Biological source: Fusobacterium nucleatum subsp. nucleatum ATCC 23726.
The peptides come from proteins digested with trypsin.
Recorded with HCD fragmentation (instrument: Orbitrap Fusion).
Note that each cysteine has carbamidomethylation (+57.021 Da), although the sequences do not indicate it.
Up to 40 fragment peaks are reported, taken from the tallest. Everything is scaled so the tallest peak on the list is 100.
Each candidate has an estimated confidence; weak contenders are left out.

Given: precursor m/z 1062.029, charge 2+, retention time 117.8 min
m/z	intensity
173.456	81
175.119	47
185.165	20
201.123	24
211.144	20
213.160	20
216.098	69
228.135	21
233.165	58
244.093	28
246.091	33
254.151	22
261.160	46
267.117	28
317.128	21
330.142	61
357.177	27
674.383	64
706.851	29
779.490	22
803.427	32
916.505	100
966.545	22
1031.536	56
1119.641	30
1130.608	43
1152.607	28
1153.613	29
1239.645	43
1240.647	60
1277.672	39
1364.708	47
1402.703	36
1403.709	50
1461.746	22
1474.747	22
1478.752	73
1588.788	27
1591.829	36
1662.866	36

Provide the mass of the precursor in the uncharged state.
In daltons, 2122.043, from (m/z − 1.00728) × 2.

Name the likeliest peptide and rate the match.
SQNMALNSFVDIEGLELSR
Estimated probability: 0.99

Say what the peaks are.
916.505 y8; 1478.752 y13; 216.098 b2; 674.383 y6; 330.142 b3; 1031.536 y9; 1364.708 y12; 175.119 y1; 1130.608 y10; 1277.672 y11; 1591.829 y14; 1662.866 y15; 246.091 NM internal; 803.427 y7; 201.123 LS internal; 228.135 LN internal; 317.128 NMA internal

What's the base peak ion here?
m/z 916.505 represents y8, namely the last 8 residues (IEGLELSR), charge 1+.

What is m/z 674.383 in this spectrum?
The signal at m/z 674.383 corresponds to y6, namely the last 6 residues (GLELSR), charge 1+.

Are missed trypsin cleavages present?
Missed cleavages: none.